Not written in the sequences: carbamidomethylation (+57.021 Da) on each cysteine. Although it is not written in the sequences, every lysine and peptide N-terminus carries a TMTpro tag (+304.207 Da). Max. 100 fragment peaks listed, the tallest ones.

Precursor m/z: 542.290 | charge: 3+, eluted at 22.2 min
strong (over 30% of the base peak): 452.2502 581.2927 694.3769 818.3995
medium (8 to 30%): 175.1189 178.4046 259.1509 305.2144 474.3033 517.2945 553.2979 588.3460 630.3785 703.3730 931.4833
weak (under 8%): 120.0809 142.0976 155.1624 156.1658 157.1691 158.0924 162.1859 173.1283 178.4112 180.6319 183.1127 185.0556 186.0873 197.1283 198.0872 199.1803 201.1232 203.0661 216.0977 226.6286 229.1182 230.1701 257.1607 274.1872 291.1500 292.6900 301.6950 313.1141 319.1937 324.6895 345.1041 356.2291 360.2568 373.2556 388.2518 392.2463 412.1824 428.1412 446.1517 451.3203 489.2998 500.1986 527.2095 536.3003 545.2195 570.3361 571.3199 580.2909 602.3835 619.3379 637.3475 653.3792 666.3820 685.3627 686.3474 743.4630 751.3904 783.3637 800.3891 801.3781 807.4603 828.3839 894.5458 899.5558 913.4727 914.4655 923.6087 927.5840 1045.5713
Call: M(ox)ELIDDNTVVR
Match confidence: secure, 99%
PTMs: oxidation on M1 | Share of listed intensity explained: 77% | Bonds covered: 10 of 10 | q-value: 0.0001 | Protein: Epithelial splicing regulatory protein 1 (ESRP1, Q6NXG1) | Precursor neutral mass: 1623.848 Da | Stretches of unproven order: none
Assignments:
175.12 → y1
274.19 → y2
373.26 → y3
474.30 → y4
588.35 → y5
703.37 → y6
818.40 → y7
931.48 → y8
452.25 → b1
581.29 → b2
694.38 → b3
807.46 → b4
158.09 → y1-17
257.16 → y2-17
356.23 → y3-17
570.34 → y5-18
571.32 → y5-17
685.36 → y6-18
686.35 → y6-17
800.39 → y7-18
801.38 → y7-17
913.47 → y8-18
914.47 → y8-17
517.29 → b2-64
630.38 → b3-64
743.46 → b4-64
553.30 → a2
666.38 → a3
173.13 → internal TV-28
183.11 → internal TV-18
198.09 → internal NT-18
201.12 → internal TV
216.10 → internal NT
229.12 → internal ID
345.10 → internal DDN
446.15 → internal DDNT
305.21 → intact tag

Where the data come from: The biological source of the sample is Homo sapiens. Cleavage enzyme: trypsin. Spectra were recorded on Orbitrap Fusion Lumos using HCD fragmentation.